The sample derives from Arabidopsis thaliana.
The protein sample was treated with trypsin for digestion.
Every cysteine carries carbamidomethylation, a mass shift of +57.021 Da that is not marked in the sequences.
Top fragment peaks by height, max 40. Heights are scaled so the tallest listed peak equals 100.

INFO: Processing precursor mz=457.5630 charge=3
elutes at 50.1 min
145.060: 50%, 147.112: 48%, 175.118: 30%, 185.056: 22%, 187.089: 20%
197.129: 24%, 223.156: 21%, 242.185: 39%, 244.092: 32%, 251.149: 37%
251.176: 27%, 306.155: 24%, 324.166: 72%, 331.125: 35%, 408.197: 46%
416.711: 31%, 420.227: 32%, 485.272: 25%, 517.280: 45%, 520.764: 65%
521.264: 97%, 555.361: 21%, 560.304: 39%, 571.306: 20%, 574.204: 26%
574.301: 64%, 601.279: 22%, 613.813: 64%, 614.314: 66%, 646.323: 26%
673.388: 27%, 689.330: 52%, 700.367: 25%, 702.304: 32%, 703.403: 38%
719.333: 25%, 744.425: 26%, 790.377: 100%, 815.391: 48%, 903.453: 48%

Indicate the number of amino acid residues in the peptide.
It has 13 residues.

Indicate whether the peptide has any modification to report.
No.

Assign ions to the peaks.
147.112 [y1+ +K], 420.227 [y3+ +CL], 517.280 [y4+ +P], 574.301 [y5+ +G], 689.330 [y6+ +D], 790.377 [y7+ +T], 903.453 [y8+ +I], 520.764 [y9++ +H], 613.813 [y11++ +SV], 145.060 [b2+ +GS], 242.185 [y2-H2O+], 306.155 [int. SVH-H2O], 324.166 [int. SVH], 614.314 [y11++ isotope]

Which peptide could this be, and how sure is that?
GSSVHITDGPCLK
Posterior probability: 0.99

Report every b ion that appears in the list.
b2.

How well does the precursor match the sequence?
The mass error is +0.9 ppm, as the calculated m/z is 457.5626.

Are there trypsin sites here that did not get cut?
None were missed.

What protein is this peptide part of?
Putative pectate lyase 11 (At3g27400, Q9LTZ0), residues 159 to 171 (shared; other genes: 4).